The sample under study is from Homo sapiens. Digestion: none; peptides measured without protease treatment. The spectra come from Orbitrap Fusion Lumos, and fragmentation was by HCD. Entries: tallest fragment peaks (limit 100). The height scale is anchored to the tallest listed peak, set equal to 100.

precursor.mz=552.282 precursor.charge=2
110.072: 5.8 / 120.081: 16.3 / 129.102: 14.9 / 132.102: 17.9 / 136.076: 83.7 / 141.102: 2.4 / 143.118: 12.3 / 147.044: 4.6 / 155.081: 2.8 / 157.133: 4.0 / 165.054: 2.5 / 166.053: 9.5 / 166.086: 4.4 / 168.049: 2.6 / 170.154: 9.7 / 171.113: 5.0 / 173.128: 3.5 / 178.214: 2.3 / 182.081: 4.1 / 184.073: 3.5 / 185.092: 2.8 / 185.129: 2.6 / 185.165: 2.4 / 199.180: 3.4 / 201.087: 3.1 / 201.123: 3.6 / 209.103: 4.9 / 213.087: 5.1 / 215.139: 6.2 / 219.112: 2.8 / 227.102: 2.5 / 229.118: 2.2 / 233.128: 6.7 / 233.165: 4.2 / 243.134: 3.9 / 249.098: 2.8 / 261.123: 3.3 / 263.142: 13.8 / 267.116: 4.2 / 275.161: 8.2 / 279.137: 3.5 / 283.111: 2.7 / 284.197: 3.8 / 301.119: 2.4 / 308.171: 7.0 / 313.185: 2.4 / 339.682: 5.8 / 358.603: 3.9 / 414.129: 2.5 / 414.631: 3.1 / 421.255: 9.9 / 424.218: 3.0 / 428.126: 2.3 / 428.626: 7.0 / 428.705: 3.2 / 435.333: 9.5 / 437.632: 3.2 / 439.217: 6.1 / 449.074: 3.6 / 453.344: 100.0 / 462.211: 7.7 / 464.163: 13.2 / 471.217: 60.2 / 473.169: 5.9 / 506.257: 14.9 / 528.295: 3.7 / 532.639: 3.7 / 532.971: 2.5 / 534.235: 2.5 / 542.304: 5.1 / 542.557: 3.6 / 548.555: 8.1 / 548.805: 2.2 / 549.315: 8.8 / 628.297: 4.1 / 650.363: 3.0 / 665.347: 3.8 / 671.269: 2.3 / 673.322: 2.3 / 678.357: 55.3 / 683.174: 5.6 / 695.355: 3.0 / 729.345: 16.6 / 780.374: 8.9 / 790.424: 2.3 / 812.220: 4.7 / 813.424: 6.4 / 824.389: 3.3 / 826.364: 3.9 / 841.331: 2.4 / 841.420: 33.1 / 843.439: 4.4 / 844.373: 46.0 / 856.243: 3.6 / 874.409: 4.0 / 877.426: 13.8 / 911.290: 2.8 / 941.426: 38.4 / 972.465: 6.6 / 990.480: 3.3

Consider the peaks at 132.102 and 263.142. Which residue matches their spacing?
For a gap of 131.040, the match is methionine (M), with residue mass 131.040.

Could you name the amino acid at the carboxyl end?
That is leucine or isoleucine (L/I).

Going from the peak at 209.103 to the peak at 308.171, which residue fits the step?
Gap: 99.068 | Match: valine (V) | Residue mass: 99.068

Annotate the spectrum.
132.102 y1 +L, 263.142 y2 +M, 209.103 b2 +HA, 308.171 b3 +V, 421.255 b4 +I, 549.315 b5 +Q, 275.161 b5^2+, 678.357 b6 +E, 339.682 b6^2+, 841.420 b7 +Y, 972.465 b8 +M, 824.389 b7-NH3, 650.363 a6, 813.424 a7, 284.197 internal AVI, 110.072 immonium H, 136.076 immonium Y

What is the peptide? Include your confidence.
HAVIQEYML [99%]

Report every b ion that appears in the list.
b2, b3, b4, b5, b6, b7 and b8.

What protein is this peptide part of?
Translocating chain-associated membrane protein 1 (TRAM1, Q15629), residues 94 to 102.

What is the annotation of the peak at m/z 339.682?
For m/z 339.682, the assignment is b6^2+: the first 6 residues (HAVIQE), charge 2+.

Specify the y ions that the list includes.
y1 and y2.